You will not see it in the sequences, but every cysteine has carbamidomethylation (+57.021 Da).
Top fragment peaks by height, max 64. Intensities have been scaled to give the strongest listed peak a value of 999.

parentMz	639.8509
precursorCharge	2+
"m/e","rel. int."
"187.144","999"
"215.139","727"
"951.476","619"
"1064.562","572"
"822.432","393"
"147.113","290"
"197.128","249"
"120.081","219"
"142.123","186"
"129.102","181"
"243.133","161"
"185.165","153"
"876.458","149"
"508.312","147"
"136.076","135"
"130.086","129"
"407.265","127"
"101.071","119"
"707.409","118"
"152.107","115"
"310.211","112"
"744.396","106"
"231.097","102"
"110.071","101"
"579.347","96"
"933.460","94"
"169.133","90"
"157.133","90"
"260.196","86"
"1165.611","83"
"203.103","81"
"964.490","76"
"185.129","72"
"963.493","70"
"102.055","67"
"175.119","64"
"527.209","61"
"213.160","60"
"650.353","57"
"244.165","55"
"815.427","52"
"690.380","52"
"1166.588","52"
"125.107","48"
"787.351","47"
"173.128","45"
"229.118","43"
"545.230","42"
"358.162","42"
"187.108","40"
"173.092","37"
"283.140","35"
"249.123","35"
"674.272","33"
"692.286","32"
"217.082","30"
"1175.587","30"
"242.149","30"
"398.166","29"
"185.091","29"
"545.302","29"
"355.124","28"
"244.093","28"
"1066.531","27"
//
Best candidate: LTIEDQATFIK (almost certain)
Mods: none
Molecular formula: C58H95N13O19
Calculated monoisotopic mass: 1277.6867 Da
Intensity explained: 70%
Residues the ladder does not order: none
What each peak is:
m/z 101.07: imm. Q
m/z 102.06: imm. E
m/z 120.08: imm. F
m/z 129.10: y1-H2O
m/z 130.09: y1-NH3
m/z 147.11: y1
m/z 173.09: int AT
m/z 187.14: a2
m/z 197.13: b2-H2O
m/z 215.14: b2
m/z 243.13: int IE
m/z 244.09: int DQ
m/z 249.12: int TF
m/z 260.20: y2
m/z 310.21: b3-H2O
m/z 358.16: int IED
m/z 407.27: y3
m/z 508.31: y4
m/z 579.35: y5
m/z 690.38: y6-NH3
m/z 707.41: y6
m/z 822.43: y7
m/z 933.46: y8-H2O
m/z 951.48: y8
m/z 1064.56: y9
m/z 1165.61: y10

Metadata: The biological source of the sample is Danio rerio. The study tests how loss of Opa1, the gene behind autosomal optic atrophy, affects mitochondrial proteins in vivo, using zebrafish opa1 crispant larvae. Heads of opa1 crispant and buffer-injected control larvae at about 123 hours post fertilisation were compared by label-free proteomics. Experimental condition: material: larval heads. Proteins were digested with trypsin. Spectra from Q Exactive. Fragment m/z values are singly charged equivalents where a charge could be assigned, and as recorded otherwise.